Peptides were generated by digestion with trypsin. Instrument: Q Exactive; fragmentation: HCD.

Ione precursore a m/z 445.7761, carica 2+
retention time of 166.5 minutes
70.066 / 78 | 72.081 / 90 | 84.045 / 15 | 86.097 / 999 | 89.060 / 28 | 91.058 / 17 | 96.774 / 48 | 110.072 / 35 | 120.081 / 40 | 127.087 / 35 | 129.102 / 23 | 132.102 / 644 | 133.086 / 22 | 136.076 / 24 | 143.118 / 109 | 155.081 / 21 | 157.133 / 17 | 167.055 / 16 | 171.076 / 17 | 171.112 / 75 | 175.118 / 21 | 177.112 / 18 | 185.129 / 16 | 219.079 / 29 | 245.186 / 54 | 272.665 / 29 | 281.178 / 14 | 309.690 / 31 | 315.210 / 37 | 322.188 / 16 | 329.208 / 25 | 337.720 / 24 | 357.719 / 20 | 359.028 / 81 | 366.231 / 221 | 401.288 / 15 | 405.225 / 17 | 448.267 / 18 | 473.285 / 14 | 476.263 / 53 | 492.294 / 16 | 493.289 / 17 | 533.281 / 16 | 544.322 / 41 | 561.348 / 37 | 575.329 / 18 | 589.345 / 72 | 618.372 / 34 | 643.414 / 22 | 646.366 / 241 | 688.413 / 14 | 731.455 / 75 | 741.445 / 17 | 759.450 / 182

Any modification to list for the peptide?
No, there is none to report.

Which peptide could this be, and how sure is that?
GPLHALGLL [very strong, 98%]

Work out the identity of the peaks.
132.10 is y1, 245.19 is y2, 155.08 is b2, 405.23 is b4, 476.26 is b5, 589.35 is b6, 646.37 is b7, 759.45 is b8, 741.45 is b8-H2O, 127.09 is a2, 448.27 is a5, 561.35 is a6, 618.37 is a7, 731.46 is a8, 143.12 is int. LG-CO, 157.13 is int. AL-CO, 171.11 is int. LG, 185.13 is int. AL, 322.19 is int. LHA, 70.07 is Imm-P, 86.10 is Imm-L/I, 110.07 is Imm-H

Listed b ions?
b2, b4, b5, b6, b7 and b8.